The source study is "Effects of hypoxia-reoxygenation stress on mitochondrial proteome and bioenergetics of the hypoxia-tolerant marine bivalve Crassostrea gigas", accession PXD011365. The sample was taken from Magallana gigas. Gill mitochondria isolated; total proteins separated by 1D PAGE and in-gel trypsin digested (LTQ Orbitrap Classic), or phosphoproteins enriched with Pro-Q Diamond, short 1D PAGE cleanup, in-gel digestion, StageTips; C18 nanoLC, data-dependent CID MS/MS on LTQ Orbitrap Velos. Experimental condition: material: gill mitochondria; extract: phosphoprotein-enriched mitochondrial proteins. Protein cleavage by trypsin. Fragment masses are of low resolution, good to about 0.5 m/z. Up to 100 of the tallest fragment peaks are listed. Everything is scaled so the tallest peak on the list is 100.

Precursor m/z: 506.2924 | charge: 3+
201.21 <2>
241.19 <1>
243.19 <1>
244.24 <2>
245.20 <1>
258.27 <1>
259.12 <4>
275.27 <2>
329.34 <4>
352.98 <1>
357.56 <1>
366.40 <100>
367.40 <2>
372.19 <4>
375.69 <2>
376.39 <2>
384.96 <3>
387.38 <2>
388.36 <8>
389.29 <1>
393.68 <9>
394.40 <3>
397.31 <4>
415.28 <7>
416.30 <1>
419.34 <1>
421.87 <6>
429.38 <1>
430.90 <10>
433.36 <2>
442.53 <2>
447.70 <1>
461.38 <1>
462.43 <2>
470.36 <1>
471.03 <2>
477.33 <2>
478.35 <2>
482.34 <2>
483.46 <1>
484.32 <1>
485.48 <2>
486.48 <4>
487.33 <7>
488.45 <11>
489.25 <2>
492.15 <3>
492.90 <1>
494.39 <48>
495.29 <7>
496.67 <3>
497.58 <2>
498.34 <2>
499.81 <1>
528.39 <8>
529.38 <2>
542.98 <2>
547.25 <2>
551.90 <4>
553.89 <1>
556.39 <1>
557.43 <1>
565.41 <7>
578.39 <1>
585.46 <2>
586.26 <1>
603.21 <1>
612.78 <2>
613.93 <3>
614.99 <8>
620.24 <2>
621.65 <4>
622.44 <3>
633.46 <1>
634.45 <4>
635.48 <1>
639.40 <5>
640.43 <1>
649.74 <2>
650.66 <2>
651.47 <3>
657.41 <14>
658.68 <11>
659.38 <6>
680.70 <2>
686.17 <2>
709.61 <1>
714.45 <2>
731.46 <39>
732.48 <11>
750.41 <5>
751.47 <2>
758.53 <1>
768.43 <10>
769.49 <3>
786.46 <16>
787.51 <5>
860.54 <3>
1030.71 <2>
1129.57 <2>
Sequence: VTTILEEPFVIQK, high
PTMs: none | Theoretical neutral mass: 1515.8548 Da | Precursor mass error: +0.3 ppm | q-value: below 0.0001 | Stretches of unproven order: V1-T2, T3-I4, I11-K13
Ion assignments:
ion	m/z
b6++	329.34
y6++	366.40
y3	388.36
y3 isotope	389.29
b7++	393.68
b4-H2O	397.31
b4	415.28
b4 isotope	416.30
y7++	430.90
y4	487.33
b5	528.39
b5 isotope	529.38
y9++	551.90
b10++	565.41
y5	634.45
y5 isotope	635.48
b6-H2O	639.40
b6-H2O isotope	640.43
b6	657.41
y11++	658.68
y6	731.46
y6 isotope	732.48
b7-H2O	768.43
b7-H2O isotope	769.49
b7	786.46
b7 isotope	787.51
y7	860.54